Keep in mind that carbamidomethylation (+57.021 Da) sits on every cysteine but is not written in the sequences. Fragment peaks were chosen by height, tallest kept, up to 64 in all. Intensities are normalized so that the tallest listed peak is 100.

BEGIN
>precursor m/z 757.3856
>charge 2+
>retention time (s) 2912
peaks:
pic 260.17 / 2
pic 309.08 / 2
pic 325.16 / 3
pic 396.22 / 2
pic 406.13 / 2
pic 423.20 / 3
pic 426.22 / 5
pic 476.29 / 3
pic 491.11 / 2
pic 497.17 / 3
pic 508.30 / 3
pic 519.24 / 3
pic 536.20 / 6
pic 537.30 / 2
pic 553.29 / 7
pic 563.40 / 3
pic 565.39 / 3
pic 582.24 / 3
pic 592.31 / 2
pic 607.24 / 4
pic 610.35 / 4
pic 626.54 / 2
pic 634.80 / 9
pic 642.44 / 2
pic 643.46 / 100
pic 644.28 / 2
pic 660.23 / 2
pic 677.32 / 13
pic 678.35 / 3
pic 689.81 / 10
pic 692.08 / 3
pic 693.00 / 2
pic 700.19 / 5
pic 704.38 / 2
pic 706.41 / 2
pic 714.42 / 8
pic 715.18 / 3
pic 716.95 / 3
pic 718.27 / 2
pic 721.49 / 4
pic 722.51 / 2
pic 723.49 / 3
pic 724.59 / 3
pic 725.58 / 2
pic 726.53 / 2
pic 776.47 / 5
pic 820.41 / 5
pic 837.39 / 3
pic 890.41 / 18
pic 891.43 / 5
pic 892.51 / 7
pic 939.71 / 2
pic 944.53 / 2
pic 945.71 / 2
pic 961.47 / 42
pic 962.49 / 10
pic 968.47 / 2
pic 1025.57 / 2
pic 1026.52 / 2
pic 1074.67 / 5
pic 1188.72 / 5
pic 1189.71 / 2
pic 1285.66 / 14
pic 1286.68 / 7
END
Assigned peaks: 260.17 y2 | 309.08 b3-NH3 | 423.20 b4-NH3 | 476.29 y4 | 536.20 b5-NH3 | 537.30 b5-NH3 isotope | 553.29 b5 | 563.40 y5 | 607.24 b6-NH3 | 634.80 y12-H2O++ or y12-NH3++ | 643.46 y12++ | 660.23 y6-NH3 | 677.32 y6 | 678.35 y6 isotope | 776.47 y7 | 820.41 b8-NH3 | 837.39 b8 | 890.41 y8 | 891.43 y8 isotope | 944.53 y9-NH3 | 961.47 y9 | 962.49 y9 isotope | 1074.67 y10 | 1188.72 y11 | 1189.71 y11 isotope | 1285.66 y12 | 1286.68 y12 isotope
Shortlist: {"NNPNIANVNSSELK": "99%"}
Calculated monoisotopic mass: 1512.7532 Da
Explained intensity: 71%
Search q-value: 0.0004
Precursor neutral mass: 1512.757 Da
Order not shown by the fragments: S11-E12, L13-K14

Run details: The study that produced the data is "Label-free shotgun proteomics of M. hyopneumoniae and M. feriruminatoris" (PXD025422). Species listed for the study: Mesomycoplasma hyopneumoniae 232 and Mycoplasma feriruminatoris. Sample details: strain: 232; material: cells; medium: Hayflick medium without glucose with 0.5% sodium pyruvate; time: 48 h growth. Protease for the digest: trypsin. Spectra from LTQ Orbitrap Velos, fragmentation method CID. Fragment tolerance: 0.5 m/z.